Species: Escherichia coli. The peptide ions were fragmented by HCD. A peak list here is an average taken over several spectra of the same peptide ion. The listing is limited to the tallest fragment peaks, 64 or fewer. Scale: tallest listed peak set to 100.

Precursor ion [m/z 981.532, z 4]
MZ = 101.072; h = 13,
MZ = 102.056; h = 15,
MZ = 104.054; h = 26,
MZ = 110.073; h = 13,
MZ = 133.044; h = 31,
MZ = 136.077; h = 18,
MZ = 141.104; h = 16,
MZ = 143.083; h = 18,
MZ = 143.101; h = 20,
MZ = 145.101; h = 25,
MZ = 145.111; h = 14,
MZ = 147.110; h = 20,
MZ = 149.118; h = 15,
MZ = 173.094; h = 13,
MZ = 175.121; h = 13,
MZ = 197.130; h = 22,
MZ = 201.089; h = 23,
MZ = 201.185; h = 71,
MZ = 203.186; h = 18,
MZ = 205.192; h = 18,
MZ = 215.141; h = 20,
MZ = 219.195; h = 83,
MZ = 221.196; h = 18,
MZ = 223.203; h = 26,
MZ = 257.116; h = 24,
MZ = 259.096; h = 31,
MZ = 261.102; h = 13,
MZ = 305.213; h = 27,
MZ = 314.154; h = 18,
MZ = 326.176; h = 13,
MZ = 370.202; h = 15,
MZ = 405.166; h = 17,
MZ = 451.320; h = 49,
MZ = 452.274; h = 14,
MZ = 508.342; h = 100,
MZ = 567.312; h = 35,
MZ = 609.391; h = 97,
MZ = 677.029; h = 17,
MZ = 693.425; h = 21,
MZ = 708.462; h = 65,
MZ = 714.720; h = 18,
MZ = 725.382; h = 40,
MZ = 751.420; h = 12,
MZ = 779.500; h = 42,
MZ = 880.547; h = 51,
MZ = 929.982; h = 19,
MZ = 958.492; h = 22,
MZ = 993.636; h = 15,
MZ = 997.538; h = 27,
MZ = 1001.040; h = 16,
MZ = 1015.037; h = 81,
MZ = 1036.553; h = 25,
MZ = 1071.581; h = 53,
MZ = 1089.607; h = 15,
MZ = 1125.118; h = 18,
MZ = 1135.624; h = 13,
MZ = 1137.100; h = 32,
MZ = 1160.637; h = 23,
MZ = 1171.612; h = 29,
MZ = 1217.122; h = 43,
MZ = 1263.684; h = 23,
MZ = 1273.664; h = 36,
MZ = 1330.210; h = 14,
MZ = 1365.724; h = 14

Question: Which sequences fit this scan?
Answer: {"(itraq8)-FDGTPWSTDK(itraq8)DGIIMC(cam)LLAAEITAVTGK(itraq8)": 0.99}

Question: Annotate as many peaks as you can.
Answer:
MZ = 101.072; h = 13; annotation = ?,
MZ = 102.056; h = 15; annotation = immonium E,
MZ = 104.054; h = 26; annotation = immonium M,
MZ = 110.073; h = 13; annotation = ?,
MZ = 133.044; h = 31; annotation = immonium C(cam),
MZ = 136.077; h = 18; annotation = ?,
MZ = 141.104; h = 16; annotation = ?,
MZ = 143.083; h = 18; annotation = internal-AA,
MZ = 143.101; h = 20; annotation = ?,
MZ = 145.101; h = 25; annotation = internal-TA-CO,
MZ = 145.111; h = 14; annotation = ?,
MZ = 147.110; h = 20; annotation = ?,
MZ = 149.118; h = 15; annotation = ?,
MZ = 173.094; h = 13; annotation = internal-TA,
MZ = 175.121; h = 13; annotation = ?,
MZ = 197.130; h = 22; annotation = internal-IT-H2O,
MZ = 201.089; h = 23; annotation = internal-AE,
MZ = 201.185; h = 71; annotation = ?,
MZ = 203.186; h = 18; annotation = ?,
MZ = 205.192; h = 18; annotation = ?,
MZ = 215.141; h = 20; annotation = internal-IT,
MZ = 219.195; h = 83; annotation = ?,
MZ = 221.196; h = 18; annotation = ?,
MZ = 223.203; h = 26; annotation = ?,
MZ = 257.116; h = 24; annotation = ?,
MZ = 259.096; h = 31; annotation = ?,
MZ = 261.102; h = 13; annotation = ?,
MZ = 305.213; h = 27; annotation = whole tag,
MZ = 314.154; h = 18; annotation = ?,
MZ = 326.176; h = 13; annotation = ?,
MZ = 370.202; h = 15; annotation = ?,
MZ = 405.166; h = 17; annotation = internal-IMC(cam),
MZ = 451.320; h = 49; annotation = y1,
MZ = 452.274; h = 14; annotation = ?,
MZ = 508.342; h = 100; annotation = y2,
MZ = 567.312; h = 35; annotation = b2,
MZ = 609.391; h = 97; annotation = y3,
MZ = 677.029; h = 17; annotation = ?,
MZ = 693.425; h = 21; annotation = ?,
MZ = 708.462; h = 65; annotation = y4,
MZ = 714.720; h = 18; annotation = ?,
MZ = 725.382; h = 40; annotation = b4,
MZ = 751.420; h = 12; annotation = ?,
MZ = 779.500; h = 42; annotation = y5,
MZ = 880.547; h = 51; annotation = y6,
MZ = 929.982; h = 19; annotation = b11^2,
MZ = 958.492; h = 22; annotation = b12^2,
MZ = 993.636; h = 15; annotation = y7,
MZ = 997.538; h = 27; annotation = ?,
MZ = 1001.040; h = 16; annotation = ?,
MZ = 1015.037; h = 81; annotation = b13^2,
MZ = 1036.553; h = 25; annotation = ?,
MZ = 1071.581; h = 53; annotation = b14^2,
MZ = 1089.607; h = 15; annotation = ?,
MZ = 1125.118; h = 18; annotation = ?,
MZ = 1135.624; h = 13; annotation = ?,
MZ = 1137.100; h = 32; annotation = b15^2,
MZ = 1160.637; h = 23; annotation = ?,
MZ = 1171.612; h = 29; annotation = ?,
MZ = 1217.122; h = 43; annotation = b16^2,
MZ = 1263.684; h = 23; annotation = ?,
MZ = 1273.664; h = 36; annotation = b17^2,
MZ = 1330.210; h = 14; annotation = b18^2,
MZ = 1365.724; h = 14; annotation = b19^2

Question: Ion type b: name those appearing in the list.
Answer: b2, b4, b11, b12, b13, b14, b15, b16, b17, b18 and b19.

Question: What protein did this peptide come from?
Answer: Phosphoglucomutase (pgm, P36938), residues 400 to 427.